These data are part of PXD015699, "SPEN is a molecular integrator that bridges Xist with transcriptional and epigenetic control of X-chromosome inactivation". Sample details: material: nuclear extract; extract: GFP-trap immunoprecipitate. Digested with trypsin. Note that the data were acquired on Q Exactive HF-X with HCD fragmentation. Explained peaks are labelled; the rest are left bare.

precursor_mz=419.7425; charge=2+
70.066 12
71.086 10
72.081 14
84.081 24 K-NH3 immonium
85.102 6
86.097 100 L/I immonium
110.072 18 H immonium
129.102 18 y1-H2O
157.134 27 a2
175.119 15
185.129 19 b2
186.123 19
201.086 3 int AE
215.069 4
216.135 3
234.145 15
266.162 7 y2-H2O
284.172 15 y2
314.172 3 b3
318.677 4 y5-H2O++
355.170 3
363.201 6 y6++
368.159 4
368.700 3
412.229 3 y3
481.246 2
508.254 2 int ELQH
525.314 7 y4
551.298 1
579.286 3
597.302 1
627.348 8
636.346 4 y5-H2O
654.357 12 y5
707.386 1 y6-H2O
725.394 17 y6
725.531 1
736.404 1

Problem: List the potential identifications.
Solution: IAELQHK
Certainty: firm, 99%
Other candidates: none close

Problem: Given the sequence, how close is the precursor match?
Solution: The error is -0.5 ppm, given a calculated m/z of 419.7427.

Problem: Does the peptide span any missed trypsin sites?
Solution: It has none.